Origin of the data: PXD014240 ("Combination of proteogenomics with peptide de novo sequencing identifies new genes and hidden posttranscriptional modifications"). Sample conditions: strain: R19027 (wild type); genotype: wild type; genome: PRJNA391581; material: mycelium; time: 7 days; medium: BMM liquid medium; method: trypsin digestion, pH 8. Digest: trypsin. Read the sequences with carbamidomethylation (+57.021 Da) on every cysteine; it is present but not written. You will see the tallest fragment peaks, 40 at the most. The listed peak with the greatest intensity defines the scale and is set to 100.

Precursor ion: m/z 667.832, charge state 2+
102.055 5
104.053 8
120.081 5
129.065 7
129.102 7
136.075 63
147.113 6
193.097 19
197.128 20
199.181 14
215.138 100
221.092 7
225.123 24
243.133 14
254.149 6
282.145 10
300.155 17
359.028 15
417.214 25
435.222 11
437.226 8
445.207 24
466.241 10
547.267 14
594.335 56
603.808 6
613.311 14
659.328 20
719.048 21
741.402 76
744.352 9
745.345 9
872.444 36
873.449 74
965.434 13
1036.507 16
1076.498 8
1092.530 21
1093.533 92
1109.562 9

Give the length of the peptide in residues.
The peptide has 11 residues.

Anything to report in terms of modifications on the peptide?
None to report.

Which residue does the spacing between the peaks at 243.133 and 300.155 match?
A difference of 57.022 is observed; it matches glycine (G), residue mass 57.021.

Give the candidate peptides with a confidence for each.
EIGYMFGAYRK
Confidence: secure, 99%

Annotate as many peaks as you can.
215.14 = a2 | 741.40 = y6 | 136.08 = immonium Y | 594.34 = y5 | 872.44 = y7 | 445.21 = b4-H2O | 225.12 = b2-H2O | 1092.53 = y9 | 193.10 = int(GY-CO) | 300.16 = b3 | 243.13 = b2 | 282.15 = b3-H2O | 104.05 = immonium M | 129.10 = y1-H2O | 129.07 = int(GA) | 221.09 = int(GY) | 147.11 = y1 | 102.06 = a1 | 120.08 = immonium F

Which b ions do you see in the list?
b2 and b3.

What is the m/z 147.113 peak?
The ion y1 accounts for m/z 147.113: the last residue (K), charge 1+.

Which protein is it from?
Glutamate dehydrogenase (SMACR_07546, A0A8S9A0U9), residues 161 to 171.